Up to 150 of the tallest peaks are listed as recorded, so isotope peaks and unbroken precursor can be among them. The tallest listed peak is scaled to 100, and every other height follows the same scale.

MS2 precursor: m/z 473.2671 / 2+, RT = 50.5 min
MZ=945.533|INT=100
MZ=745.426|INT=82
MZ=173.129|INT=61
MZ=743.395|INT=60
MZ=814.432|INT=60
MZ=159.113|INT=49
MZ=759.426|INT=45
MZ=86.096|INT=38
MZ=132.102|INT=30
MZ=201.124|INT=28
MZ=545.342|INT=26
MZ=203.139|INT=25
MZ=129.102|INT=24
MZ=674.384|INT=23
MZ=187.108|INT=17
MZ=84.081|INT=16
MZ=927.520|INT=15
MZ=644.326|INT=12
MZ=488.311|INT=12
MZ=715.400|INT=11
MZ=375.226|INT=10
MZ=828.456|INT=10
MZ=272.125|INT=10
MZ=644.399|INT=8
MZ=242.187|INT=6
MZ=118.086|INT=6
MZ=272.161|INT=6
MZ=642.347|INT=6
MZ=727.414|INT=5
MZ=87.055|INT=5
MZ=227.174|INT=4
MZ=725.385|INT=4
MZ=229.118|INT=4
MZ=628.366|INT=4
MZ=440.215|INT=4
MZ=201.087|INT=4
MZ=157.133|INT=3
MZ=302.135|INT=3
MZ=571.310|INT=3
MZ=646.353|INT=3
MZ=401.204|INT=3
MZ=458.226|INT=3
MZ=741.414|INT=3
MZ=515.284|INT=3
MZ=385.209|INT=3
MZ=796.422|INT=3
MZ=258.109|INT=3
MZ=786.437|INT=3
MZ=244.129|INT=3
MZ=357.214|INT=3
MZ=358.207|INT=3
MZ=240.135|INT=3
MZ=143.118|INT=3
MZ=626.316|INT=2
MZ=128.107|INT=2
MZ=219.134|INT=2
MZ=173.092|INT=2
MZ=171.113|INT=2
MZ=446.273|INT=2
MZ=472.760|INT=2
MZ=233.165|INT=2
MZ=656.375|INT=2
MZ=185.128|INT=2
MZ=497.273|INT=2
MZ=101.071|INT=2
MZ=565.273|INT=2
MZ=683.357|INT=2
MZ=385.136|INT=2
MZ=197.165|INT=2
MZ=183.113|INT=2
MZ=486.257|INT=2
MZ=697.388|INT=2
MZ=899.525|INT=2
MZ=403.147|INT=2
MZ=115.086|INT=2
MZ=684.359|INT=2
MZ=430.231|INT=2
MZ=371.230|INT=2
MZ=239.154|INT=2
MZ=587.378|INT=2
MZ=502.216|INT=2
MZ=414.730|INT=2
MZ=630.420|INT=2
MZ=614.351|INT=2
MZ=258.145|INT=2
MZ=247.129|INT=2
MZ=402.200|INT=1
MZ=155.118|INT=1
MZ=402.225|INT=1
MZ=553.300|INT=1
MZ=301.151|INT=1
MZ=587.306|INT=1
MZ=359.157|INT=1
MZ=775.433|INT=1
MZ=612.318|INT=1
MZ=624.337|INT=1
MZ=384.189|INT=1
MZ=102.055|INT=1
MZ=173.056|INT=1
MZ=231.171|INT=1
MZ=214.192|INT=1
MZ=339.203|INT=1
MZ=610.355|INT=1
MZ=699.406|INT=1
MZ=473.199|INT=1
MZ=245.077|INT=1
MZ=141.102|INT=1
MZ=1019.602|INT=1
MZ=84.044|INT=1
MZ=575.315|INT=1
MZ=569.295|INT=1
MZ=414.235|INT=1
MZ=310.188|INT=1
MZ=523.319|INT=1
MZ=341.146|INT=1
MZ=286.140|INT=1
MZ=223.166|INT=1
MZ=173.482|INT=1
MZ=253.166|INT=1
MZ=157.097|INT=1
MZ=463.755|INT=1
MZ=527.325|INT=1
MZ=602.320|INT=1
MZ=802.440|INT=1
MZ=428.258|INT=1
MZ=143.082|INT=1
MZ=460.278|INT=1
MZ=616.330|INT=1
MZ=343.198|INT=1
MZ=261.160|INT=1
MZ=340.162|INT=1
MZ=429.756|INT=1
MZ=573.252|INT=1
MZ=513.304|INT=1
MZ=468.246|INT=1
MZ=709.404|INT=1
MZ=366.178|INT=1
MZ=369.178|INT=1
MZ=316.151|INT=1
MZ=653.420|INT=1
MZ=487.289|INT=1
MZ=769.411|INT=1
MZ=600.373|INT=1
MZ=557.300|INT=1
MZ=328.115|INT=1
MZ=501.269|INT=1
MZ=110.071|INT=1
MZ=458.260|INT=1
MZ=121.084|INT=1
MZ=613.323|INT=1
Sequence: SVDGVIKEV
Posterior probability: 99%
Elemental formula: C41H72N10O15 | Monoisotopic mass: 944.5179 Da | Mass error: +1.9 ppm | Explained intensity: 36% | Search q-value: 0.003 | Taxon: Homo sapiens | Measured neutral mass: 944.520 Da
Marked peaks: 945.533 precursor, 159.113 a2, 759.426 y7, 86.096 immonium L/I, 187.108 b2, 84.081 immonium K-NH3, 488.311 y4, 375.226 y3, 828.456 b8, 272.125 int VDG, 644.399 y6, 118.086 y1, 229.118 y2-H2O, 440.215 b5-H2O, 302.135 b3, 571.310 b6, 458.226 b5, 741.414 y7-H2O, 385.209 int DGVI, 357.214 y3-H2O, 430.231 a5, 371.230 int IKE, 587.378 y5, 414.730 b8++, 247.129 y2, 553.300 b6-H2O, 359.157 b4, 102.055 immonium E, 699.406 b7, 84.044 immonium E-H2O, 341.146 b4-H2O, 429.756 y8++
Probable co-eluting peptide: SLAEGLRTV, 2+, precursor 473.27. Ions: 201.124 b2, 219.134 y2, 272.161 b3, 401.204 b4, 545.342 y5, 674.384 y6, 727.414 b7, 745.426 y7

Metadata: Origin (species): Homo sapiens. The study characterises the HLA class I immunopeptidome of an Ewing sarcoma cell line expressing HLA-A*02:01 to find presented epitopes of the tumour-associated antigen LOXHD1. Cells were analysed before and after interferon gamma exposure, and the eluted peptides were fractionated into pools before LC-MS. Conditions of this sample: run type: fraction series; strain: SK-N-MC expressing HLA-A*02:01; material: cells; health: Ewing sarcoma; treatment: untreated; extract: HLA class I peptides (bb7.2 immunoprecipitation); fraction: 8. Proteolytic digestion was not part of the sample preparation. The instrument used was Orbitrap Fusion.